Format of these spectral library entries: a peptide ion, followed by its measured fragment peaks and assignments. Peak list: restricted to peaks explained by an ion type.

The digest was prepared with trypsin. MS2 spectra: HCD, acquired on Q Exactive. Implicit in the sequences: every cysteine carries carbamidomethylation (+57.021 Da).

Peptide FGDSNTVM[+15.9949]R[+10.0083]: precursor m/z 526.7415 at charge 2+
120.081,1000 "imm F"
173.129,45 "int(TV-CO)"
177.102,113 "a2"
185.128,268 "y1"
201.124,37 "int(TV)"
205.097,98 "b2"
320.124,36 "b3"
367.234,36 "y3-CH4SO"
431.232,36 "y3"
468.279,40 "y4-CH4SO"
582.323,48 "y5-CH4SO"
669.356,93 "y6-CH4SO"
733.354,45 "y6"
784.381,101 "y7-CH4SO"
905.395,57 "y8"
Confidence: confident

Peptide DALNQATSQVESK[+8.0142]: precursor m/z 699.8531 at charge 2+
101.072,699 "imm Q"
102.056,232 "imm E"
137.116,604 "y1-H2O"
155.127,279 "y1"
157.133,625 "int(AL-CO)"
159.077,640 "a2"
185.128,608 "int(AL)"
187.072,1000 "b2"
228.136,208 "int(LN)"
242.159,551 "y2"
243.109,531 "int(NQ)"
300.155,617 "b3"
353.192,560 "y3-H2O"
470.275,176 "y4"
685.360,494 "y6"
786.401,725 "y7"
857.439,818 "y8"
1099.544,239 "y10"
Confidence: confident

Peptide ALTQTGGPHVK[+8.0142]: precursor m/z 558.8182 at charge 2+
101.072,163 "imm Q"
110.072,171 "imm H"
137.117,240 "y1-H2O"
155.128,155 "y1"
157.134,1000 "a2"
185.129,625 "b2"
197.129,42 "int(LT-H2O)"
212.103,99 "int(GGP)"
215.139,42 "int(LT)"
230.114,360 "int(TQ)"
235.122,38 "int(PH)"
254.195,132 "y2"
268.165,44 "b3-H2O"
286.177,103 "b3"
349.162,38 "int(GGPH)"
407.224,41 "y8-H2O 2+"
407.719,122 "y8-NH3 2+"
457.750,148 "y9-H2O 2+"
488.305,120 "y4"
545.333,136 "y5"
549.814,52 "parent-H2O 2+"
602.354,351 "y6"
703.399,730 "y7"
813.442,95 "y8-H2O"
814.425,154 "y8-NH3"
831.450,162 "y8"
932.502,504 "y9"
Confidence: confident

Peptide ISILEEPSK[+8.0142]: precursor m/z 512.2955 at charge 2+
102.055,108 "imm E"
137.117,993 "y1-H2O"
155.128,436 "y1"
173.129,684 "a2"
183.113,99 "b2-H2O"
201.124,714 "b2"
242.156,90 "y2"
296.197,64 "b3-H2O"
339.212,1000 "y3"
450.243,102 "y4-H2O"
468.251,95 "y4"
597.294,244 "y5"
710.383,436 "y6"
823.461,112 "y7"
910.500,346 "y8"
Confidence: confident

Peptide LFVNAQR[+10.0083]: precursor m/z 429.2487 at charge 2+
101.072,47 "imm Q"
120.081,1000 "imm F"
185.128,197 "y1"
233.165,521 "a2"
261.160,216 "b2"
384.224,60 "y3"
498.265,246 "y4"
597.335,512 "y5"
744.398,145 "y6"
Confidence: confident

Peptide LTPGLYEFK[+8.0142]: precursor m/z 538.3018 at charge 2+
102.056,146 "imm E"
120.081,593 "imm F"
127.087,156 "int(PG-CO)"
136.076,518 "imm Y"
137.117,539 "y1-H2O"
143.118,153 "int(GL-CO)"
155.082,395 "int(PG)"
155.127,374 "y1"
171.113,99 "int(GL)"
187.144,722 "a2"
197.130,118 "b2-H2O"
199.108,38 "int(TP)"
215.140,469 "b2"
249.161,41 "int(LY-CO)"
268.166,263 "int(PGL)"
277.156,34 "int(LY)"
293.114,101 "int(YE)"
302.196,371 "y2"
312.192,125 "b3"
334.179,31 "int(GLY)"
413.230,103 "y3-H2O"
431.234,1000 "y3"
560.272,175 "int(PGLYE)"
594.306,171 "y4"
764.409,494 "y6"
861.458,500 "y7"
903.470,97 "b8-H2O"
Confidence: confident